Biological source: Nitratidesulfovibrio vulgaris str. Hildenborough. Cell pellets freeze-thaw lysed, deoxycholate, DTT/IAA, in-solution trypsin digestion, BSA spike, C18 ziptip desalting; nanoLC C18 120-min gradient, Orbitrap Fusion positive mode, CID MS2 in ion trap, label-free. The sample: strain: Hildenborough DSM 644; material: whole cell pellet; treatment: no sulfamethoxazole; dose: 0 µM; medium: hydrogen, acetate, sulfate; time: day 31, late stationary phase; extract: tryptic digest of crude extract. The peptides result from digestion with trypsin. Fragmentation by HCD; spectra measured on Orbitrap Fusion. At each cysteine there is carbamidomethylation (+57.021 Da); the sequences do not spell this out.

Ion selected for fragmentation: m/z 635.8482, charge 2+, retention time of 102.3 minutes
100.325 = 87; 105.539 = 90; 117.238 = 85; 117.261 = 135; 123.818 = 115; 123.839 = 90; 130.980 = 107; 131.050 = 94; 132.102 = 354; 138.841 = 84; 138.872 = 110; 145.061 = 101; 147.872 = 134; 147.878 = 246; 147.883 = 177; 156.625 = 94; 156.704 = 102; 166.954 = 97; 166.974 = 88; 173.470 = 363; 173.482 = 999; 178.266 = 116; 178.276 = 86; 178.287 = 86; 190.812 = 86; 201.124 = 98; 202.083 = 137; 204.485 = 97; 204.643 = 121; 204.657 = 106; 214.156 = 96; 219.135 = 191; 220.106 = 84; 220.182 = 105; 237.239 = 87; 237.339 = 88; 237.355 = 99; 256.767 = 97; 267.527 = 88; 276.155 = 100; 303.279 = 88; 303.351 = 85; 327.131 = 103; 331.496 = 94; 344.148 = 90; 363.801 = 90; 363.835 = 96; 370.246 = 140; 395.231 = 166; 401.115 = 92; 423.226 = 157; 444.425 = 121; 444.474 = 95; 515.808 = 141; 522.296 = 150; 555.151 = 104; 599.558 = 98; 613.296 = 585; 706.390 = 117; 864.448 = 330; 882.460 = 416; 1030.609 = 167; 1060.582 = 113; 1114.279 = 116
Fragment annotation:
132.102,y1 +L
219.135,y2 +S
276.155,y3 +G
882.460,b8
201.124,y2-H2O
423.226,b4-NH3
522.296,b5-NH3
864.448,b8-H2O
Sequence: QPTLVLDDLGSL
Conf.: 90%
Also possible: none in contention
Precursor error: +0.2 ppm
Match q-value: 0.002
Protein match: HAD-superfamily hydrolase, subfamily IIA (DVU_1941, Q72AQ1)
Residues: 244-255